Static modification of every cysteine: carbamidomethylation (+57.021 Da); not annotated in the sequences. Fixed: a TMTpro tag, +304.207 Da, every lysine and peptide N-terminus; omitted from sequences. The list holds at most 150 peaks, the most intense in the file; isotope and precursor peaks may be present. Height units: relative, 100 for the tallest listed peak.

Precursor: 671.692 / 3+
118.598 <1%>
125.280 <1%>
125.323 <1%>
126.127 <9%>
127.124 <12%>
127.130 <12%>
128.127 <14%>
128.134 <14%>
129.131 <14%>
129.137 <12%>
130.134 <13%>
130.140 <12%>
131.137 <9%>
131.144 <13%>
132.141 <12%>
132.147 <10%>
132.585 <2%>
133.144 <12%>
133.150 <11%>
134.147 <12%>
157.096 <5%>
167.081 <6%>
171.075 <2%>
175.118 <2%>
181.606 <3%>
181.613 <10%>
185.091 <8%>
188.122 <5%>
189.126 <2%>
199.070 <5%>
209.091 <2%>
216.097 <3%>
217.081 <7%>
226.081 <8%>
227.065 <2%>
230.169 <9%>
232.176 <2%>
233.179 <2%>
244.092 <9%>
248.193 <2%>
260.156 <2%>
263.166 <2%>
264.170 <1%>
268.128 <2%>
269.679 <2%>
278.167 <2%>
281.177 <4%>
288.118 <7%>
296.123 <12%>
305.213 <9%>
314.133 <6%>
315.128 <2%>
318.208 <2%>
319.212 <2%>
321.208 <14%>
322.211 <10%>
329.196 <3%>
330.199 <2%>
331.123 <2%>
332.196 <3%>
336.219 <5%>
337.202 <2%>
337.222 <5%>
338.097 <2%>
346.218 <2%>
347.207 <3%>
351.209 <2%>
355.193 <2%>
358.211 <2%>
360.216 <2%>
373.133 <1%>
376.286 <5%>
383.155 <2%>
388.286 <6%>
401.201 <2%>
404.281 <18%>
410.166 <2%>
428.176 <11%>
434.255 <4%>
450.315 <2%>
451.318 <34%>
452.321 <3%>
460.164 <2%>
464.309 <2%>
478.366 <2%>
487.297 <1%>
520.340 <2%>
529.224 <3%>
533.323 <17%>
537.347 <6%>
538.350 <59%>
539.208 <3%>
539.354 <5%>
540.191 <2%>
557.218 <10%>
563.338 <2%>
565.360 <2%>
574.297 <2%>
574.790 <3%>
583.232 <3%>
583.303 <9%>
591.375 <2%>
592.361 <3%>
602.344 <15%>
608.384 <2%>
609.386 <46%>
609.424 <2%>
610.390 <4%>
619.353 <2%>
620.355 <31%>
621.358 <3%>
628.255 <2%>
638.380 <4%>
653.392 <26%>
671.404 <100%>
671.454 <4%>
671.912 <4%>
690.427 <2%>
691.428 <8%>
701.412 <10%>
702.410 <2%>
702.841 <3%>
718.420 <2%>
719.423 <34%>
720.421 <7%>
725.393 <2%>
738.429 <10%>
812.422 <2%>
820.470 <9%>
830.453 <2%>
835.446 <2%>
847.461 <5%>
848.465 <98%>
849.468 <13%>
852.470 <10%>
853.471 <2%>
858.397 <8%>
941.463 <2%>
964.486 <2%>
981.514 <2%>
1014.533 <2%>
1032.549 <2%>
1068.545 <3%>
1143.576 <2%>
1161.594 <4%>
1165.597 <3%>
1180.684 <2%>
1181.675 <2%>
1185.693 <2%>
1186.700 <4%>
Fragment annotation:
126.127: tag reporter
127.124: tag reporter
127.130: tag reporter
128.127: tag reporter
128.134: tag reporter
129.131: tag reporter
129.137: tag reporter
130.134: tag reporter
130.140: tag reporter
131.137: tag reporter
131.144: tag reporter
132.141: tag reporter
132.147: tag reporter
133.144: tag reporter
133.150: tag reporter
134.147: tag reporter
157.096: internal PS-CO
167.081: internal PS-H2O
185.091: internal PS
199.070: internal ES-H2O
216.097: internal EN-CO
217.081: internal ES
226.081: internal EN-H2O
244.092: internal EN
269.679: y2^2+
288.118: internal EAS
296.123: internal EPS-H2O
305.213: intact tag
314.133: internal EPS
315.128: internal NEA
331.123: internal SEN
373.133: internal ENE
376.286: a1
404.281: b1
428.176: internal PSEN
451.318: y1
452.321: y1 isotope
460.164: internal SENE
520.340: y2-H2O
533.323: b2
538.350: y2
539.354: y2 isotope
557.218: internal PSENE
574.297: y8-H2O^2+
574.790: y8-NH3^2+
583.303: y8^2+
591.375: y3-H2O
592.361: a3
602.344: b3-H2O
609.386: y3
610.390: y3 isotope
620.355: b3
621.358: b3 isotope
628.255: internal PSENEA
691.428: a4
701.412: b4-H2O
702.410: b4-H2O isotope
719.423: b4
720.421: y4-H2O
738.429: y4
820.470: a5
830.453: b5-H2O
835.446: y5-NH3
848.465: b5
849.468: b5 isotope
852.470: y5
853.471: y5 isotope
964.486: y6-NH3
981.514: y6
1014.533: b7-H2O
1032.549: b7
1068.545: y7
1143.576: b8-H2O
1161.594: b8
1165.597: y8
Rank 1: VESVEPSENEASK
Confidence: very high
Modifications: only the fixed ones
Calculated monoisotopic mass: 2012.0559 Da
Bonds covered: 12 of 12
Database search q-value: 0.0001
Source protein: Pinin (PNN, Q9H307)
Observed mass: 2012.054 Da
Order not fixed by the main ion series: none

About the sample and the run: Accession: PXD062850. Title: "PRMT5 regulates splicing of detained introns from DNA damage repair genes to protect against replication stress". Taxon: Homo sapiens. Protein cleavage by trypsin. Mass spectrometer Orbitrap Eclipse, fragmentation HCD.